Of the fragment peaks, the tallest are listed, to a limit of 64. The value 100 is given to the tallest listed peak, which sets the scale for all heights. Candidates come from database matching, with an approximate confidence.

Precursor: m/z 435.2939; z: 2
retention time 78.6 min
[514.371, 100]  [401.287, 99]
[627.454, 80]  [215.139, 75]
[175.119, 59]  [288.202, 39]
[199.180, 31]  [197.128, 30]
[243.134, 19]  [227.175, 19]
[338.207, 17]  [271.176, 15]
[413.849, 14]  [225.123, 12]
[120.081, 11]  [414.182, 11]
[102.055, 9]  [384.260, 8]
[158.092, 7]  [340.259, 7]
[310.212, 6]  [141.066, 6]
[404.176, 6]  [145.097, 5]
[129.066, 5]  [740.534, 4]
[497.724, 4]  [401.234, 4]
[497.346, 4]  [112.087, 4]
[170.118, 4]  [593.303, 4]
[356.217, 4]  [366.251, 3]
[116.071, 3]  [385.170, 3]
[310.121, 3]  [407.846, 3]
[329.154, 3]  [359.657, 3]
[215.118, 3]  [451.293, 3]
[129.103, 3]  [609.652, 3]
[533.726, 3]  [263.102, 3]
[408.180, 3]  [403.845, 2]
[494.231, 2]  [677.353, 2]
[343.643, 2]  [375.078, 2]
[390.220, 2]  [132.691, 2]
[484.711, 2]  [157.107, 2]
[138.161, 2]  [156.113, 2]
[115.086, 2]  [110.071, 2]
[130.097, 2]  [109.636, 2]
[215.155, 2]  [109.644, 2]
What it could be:
  ELLLLIR, 60%
  ELLLLLR, 35%
Measured neutral mass: 868.573 Da
Assigned peaks (first sequence): 102.055 (a(1)), 112.087 (immonium R-NH3), 157.107 (y(1)-H2O), 158.092 (y(1)-NH3), 175.119 (y(1)), 199.180 (internal LL-CO), 215.139 (a(2)), 225.123 (b(2)-H2O), 227.175 (internal LL), 243.134 (b(2)), 271.176 (y(2)-NH3), 288.202 (y(2)), 338.207 (b(3)-H2O), 340.259 (internal LLL), 356.217 (b(3)), 384.260 (y(3)-NH3), 401.287 (y(3)), 451.293 (b(4)-H2O), 497.346 (y(4)-NH3), 514.371 (y(4)), 627.454 (y(5)), 740.534 (y(6))

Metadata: The specimen is from Homo sapiens. Recorded for this sample: strain: VCaP; material: prostate cancer cell line. The peptides result from digestion with trypsin. These are HCD spectra acquired on Q Exactive Plus.